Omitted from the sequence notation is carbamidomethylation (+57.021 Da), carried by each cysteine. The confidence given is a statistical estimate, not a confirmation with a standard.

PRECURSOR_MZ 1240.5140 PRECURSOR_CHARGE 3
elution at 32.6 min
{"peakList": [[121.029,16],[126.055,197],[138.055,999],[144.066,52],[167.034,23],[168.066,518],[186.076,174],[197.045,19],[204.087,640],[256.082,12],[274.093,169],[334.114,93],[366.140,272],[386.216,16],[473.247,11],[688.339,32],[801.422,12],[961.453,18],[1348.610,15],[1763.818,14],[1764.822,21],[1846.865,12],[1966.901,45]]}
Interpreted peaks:
ox HexNAc fragment	138.055
ox HexNAc fragment	144.066
ox HexNAc-2H2O	168.066
ox HexNAc-H2O	186.076
ox HexNAc	204.087
ox HexHexNAc	366.140
y4	386.216
y5	473.247
y8	688.339
y9	801.422
y10	961.453
y13	1348.610
Y0	1763.818
Y0 iso1	1764.822
Y1	1966.901
Interpretation: NSTLCNLCIGSASGPGR plus an N-glycan near 1956 Da; its composition is open
Reliability: 90%

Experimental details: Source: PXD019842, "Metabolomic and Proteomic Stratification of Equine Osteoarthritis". This sample is of Equus caballus origin. Synovial fluid treated with hyaluronidase and filtered; native or ProteoMiner-depleted; trypsin (plus Lys-C for depleted) digestion; nanoLC Q Exactive, 60, 90 or 120 min gradients. The peptides result from digestion with trypsin. The instrument used was Q Exactive.